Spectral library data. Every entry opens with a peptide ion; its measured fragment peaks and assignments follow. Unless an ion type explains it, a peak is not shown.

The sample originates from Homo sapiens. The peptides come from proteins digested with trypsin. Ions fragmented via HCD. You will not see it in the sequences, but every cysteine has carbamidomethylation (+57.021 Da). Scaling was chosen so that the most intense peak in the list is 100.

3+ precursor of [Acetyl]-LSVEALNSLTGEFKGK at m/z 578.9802
    (128.107 89) = a1
    (129.102 13) = y1-H2O
    (173.128 13) = internal SL-CO
    (187.108 10) = y2-NH3
    (201.087 11) = internal EA
    (201.123 8) = internal SL
    (202.082 8) = internal NS
    (204.134 17) = y2
    (215.139 34) = a2
    (225.123 29) = b2-H2O
    (229.118 13) = internal VE
    (243.134 28) = b2
    (276.171 12) = internal FK
    (300.155 23) = internal VEA
    (324.191 21) = b3-H2O
    (332.230 13) = y3
    (383.707 14) = y7^2
    (387.189 11) = internal SVEA
    (471.244 31) = b4
    (479.297 14) = y4
    (542.281 53) = b5
    (655.369 21) = b6
    (665.360 47) = y6
    (766.408 100) = y7
    (879.497 22) = y8
    (966.525 25) = y9
    (1080.567 25) = y10
ID confidence: firm

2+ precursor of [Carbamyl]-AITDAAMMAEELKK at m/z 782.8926
    (115.050 25) = b1
    (129.102 43) = y1-H2O
    (147.113 17) = y1
    (200.139 29) = a2
    (217.082 30) = internal TD
    (228.134 100) = b2
    (242.187 15) = internal LK
    (258.107 14) = internal DAA
    (275.208 22) = y2
    (288.119 33) = internal TDA
    (311.170 29) = b3-H2O
    (312.156 19) = internal ITD-H2O
    (329.181 18) = b3
    (330.129 23) = internal AEE
    (330.166 21) = internal ITD
    (359.156 29) = internal TDAA
    (388.291 30) = y3
    (401.201 14) = internal ITDA
    (426.198 31) = b4-H2O
    (444.209 31) = b4
    (461.170 17) = internal MAEE
    (515.246 49) = b5
    (517.335 34) = y4
    (586.281 26) = b6
    (646.375 12) = y5
    (717.413 40) = y6
    (848.453 48) = y7
    (979.493 62) = y8
    (1050.532 48) = y9
    (1121.565 34) = y10
    (1236.593 30) = y11
    (1337.640 45) = y12
ID confidence: firm